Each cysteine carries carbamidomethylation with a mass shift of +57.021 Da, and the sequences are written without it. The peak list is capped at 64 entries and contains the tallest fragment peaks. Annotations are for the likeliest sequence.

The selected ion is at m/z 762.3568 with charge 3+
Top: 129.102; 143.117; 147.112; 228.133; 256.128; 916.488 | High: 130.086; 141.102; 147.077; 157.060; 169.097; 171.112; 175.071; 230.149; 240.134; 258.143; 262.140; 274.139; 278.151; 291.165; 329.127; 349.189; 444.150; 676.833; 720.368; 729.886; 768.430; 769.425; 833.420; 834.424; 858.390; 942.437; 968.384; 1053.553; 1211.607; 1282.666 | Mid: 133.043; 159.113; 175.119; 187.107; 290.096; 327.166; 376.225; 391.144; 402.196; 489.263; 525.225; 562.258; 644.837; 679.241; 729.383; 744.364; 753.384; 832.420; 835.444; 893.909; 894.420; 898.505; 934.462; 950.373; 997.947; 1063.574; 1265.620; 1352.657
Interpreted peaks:
y(1) 147.112
y(2) 278.151
y(3) 349.189
y(7) 720.368
y(9) 916.488
y(10) 1053.553
y(12) 1211.607
y(17)^2 858.390
y(18)^2 893.909
y(19)^2 942.437
b(2) 175.071
b(3) 274.139
b(4) 402.196
y(1)-H2O 129.102
y(1)-NH3 130.086
y(13)-NH3 1265.620
y(20)-NH3^2 997.947
b(2)-H2O 157.060
b(3)-H2O 256.128
a(2) 147.077
internal PAC 329.127
internal PACD 444.150
Imm-C(cam) 133.043
Suggested sequence: SSVQPACDSAAGTHPVGNTVAMK, probability 99%
Mods: only the fixed ones | Formula: C93H153N29O34S2 | Monoisotopic mass: 2284.0576 Da | Backbone bonds with an ion: 12 of 22 | From protein: UPF0488 protein C8orf33 homolog (Q3U6N9) | Species: Mus musculus | Neutral mass: 2284.049 Da

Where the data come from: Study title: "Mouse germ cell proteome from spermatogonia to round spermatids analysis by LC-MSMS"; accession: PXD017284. The sample derives from Mus musculus. Conditions of this sample: material: male germ cells; fraction: fraction 2. Proteins were proteolysed with trypsin. Run on Q Exactive HF, fragmented with HCD.